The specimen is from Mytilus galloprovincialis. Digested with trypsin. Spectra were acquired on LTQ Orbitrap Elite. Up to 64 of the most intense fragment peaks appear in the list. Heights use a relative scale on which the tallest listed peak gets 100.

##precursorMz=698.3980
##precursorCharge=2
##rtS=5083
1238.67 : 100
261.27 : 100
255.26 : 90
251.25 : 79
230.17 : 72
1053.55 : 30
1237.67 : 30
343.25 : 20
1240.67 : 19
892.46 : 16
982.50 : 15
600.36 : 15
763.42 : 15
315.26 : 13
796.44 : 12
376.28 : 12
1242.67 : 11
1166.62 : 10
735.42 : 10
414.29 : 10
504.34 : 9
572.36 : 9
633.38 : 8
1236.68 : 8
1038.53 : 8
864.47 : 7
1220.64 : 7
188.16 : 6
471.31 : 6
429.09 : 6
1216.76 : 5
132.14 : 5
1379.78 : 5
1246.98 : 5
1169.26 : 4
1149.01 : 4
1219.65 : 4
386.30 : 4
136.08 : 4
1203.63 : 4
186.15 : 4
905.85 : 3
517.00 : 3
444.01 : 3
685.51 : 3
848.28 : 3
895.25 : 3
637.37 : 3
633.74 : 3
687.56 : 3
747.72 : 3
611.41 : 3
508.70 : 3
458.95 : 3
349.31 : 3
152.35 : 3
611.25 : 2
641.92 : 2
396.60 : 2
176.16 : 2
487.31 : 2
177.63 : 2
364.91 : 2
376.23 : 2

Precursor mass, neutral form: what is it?
1394.781 Da, found by subtracting 1.00728 from the m/z and multiplying the difference by 2.

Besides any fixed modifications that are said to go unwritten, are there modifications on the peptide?
Yes, it carries a TMT 6/10/11-plex tag on the N-terminus and a TMT 6/10/11-plex tag on K8.

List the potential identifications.
(tmt)-LAGEYEQK(tmt)
Conf.: very strong

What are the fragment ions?
136.08 imm Y
230.17 tag ion
315.26 a1
343.25 b1
376.28 y1
386.30 a2
414.29 b2
471.31 b3
487.31 y2-NH3
504.34 y2
572.36 a4
600.36 b4
633.38 y3
735.42 a5
763.42 b5
796.44 y4
864.47 a6
892.46 b6
982.50 y6
1053.55 y7